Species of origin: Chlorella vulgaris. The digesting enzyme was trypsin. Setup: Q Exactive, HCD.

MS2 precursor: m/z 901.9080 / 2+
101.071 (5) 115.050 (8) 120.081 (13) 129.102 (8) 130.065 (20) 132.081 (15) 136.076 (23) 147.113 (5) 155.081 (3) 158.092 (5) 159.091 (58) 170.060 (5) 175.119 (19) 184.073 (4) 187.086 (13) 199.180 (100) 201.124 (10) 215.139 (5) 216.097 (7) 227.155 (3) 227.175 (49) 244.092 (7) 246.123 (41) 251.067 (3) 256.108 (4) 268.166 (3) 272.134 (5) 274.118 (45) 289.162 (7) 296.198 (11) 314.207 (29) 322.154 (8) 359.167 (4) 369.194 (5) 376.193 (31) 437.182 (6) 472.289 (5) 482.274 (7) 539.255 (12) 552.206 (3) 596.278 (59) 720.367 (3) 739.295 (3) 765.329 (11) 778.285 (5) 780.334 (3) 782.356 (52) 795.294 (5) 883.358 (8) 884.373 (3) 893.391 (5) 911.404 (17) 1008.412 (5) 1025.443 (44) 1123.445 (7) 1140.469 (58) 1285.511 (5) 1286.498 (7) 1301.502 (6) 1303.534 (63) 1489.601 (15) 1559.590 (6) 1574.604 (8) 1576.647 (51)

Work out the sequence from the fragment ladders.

A precursor at m/z 901.9080 with charge 2+ means a neutral mass of 1801.801 Da.

From a start of water plus a proton (19.018), the y ions read from the C-terminal end:
y1 175.119: +156.101 = R
y2 289.162: +114.043 = N
y3 376.193: +87.031 = S
y4 539.255: +163.062 = Y
y5 596.278: +57.023 = G
y6 782.356: +186.078 = W
y7 911.404: +129.048 = E
y8 1025.443: +114.039 = N
y9 1140.469: +115.026 = D
y10 1303.534: +163.065 = Y
y11 1489.601: +186.067 = W
y12 1576.647: +87.046 = S
Subtract the last y ion from the whole peptide (MH+): 226.16 = perhaps L/I + L/I

b ladder, read from the N-terminal end, beginning with a proton (1.007):
b2 227.175: +226.168 = perhaps L/I + L/I
b3 314.207: +87.032 = S

That gives [gap 226.168]SWYDNEWGYSNR; these steps do not settle the rest.

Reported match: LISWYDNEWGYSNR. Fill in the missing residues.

Gap 226.168 -> LI (226.168)
Its calculated mass is 1801.806 Da, and the precursor gives 1801.801.

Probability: 99%
Annotation: y1 +R 175.119 | y2 +N 289.162 | y3 +S 376.193 | y4 +Y 539.255 | y5 +G 596.278 | y6 +W 782.356 | y7 +E 911.404 | y8 +N 1025.443 | y9 +D 1140.469 | y10 +Y 1303.534 | y11 +W 1489.601 | y12 +S 1576.647 | b2 +LI 227.175 | b3 +S 314.207 | y1-NH3 158.092 | y2-NH3 272.134 | y3-NH3 359.167 | y6-NH3 765.329 | y8-NH3 1008.412 | y9-NH3 1123.445 | y10-H2O 1285.511 | y10-NH3 1286.498 | b3-H2O 296.198 | b4-H2O 482.274 | a2 199.180 | precursor-NH3 2+ 893.391 | int(IS) 201.124 | int(NE-CO) 216.097 | int(NE) 244.092 | int(SW-CO) 246.123 | int(SW-H2O) 256.108 | int(SW) 274.118 | int(SWY) 437.182 | int(SWYD) 552.206 | imm Y 136.076 | imm W 159.091